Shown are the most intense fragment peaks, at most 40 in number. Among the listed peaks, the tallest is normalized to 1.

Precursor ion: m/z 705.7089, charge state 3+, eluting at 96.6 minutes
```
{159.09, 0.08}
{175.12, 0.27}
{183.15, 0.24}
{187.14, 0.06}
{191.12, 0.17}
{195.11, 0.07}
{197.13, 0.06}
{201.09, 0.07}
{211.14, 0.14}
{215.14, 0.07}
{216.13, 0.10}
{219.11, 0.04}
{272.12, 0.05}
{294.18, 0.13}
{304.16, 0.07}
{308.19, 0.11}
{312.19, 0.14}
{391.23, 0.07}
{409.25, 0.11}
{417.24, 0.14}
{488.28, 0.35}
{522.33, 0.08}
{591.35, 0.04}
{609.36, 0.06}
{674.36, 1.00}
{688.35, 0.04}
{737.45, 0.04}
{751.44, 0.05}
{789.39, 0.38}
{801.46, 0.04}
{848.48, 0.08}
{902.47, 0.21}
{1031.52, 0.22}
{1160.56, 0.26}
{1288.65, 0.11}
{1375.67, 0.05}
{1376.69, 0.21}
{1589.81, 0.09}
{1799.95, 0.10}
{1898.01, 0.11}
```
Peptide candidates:
1) FAPPLTISKEELDWAIER 0.99
PTMs: none
Calculated mass: 2114.1048 Da
Error: +0.0 ppm
Share of listed intensity explained: 86%
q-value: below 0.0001
Species: Priestia megaterium
Stretches of unproven order: F1-A2, P4-L5, T6-I7
Assigned peaks:
ion	m/z
y5	674.36
y6	789.39
y4	488.28
y1	175.12
y9	1160.56
PL-CO internal	183.15
y8	1031.52
y7	902.47
a2	191.12
PLT internal	312.19
y3	417.24
PL internal	211.14
PLT-H2O internal	294.18
PPL internal	308.19
y10	1288.65
PPLT internal	409.25
SK internal	216.13
y15	1799.95
y13	1589.81
imm. W	159.09
PPLTI internal	522.33
y2	304.16
LT internal	215.14
PP internal	195.11
PPLTIS internal	609.36
LT-CO internal	187.14
LT-H2O internal	197.13
y11	1375.67
b2	219.11

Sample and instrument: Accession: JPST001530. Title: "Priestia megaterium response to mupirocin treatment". Sample species: Priestia megaterium NBRC 15308 = ATCC 14581. Recorded for this sample: strain: NBRC 15308 (ATCC 14581). Proteolysis was carried out with trypsin. Measurements were performed with Q Exactive as the instrument.